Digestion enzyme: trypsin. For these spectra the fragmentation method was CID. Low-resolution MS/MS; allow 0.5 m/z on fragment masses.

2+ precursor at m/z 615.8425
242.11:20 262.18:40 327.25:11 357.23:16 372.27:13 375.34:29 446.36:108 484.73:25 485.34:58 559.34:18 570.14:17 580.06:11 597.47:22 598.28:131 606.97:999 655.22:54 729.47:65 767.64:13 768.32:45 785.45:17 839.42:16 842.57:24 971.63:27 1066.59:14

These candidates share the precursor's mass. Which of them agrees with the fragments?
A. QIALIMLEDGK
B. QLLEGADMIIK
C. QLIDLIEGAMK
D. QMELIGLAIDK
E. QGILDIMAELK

Pick D, QMELIGLAIDK. b and y ions with a match: 1 for A, 3 for B, 1 for C, 8 for D and 2 for E.

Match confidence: 99%
Annotation: [(242.11, "b(2)-H2O"), (262.18, "y(2)"), (357.23, "y(3)-H2O"), (375.34, "y(3)"), (446.36, "y(4)"), (485.34, "b(4)-NH3"), (597.47, "b(5)-H2O"), (598.28, "b(5)-NH3"), (606.97, "precursor-H2O++"), (655.22, "b(6)-NH3"), (729.47, "y(7)"), (768.32, "b(7)-NH3"), (785.45, "b(7)"), (839.42, "b(8)-NH3"), (842.57, "y(8)"), (971.63, "y(9)"), (1066.59, "b(10)-H2O")]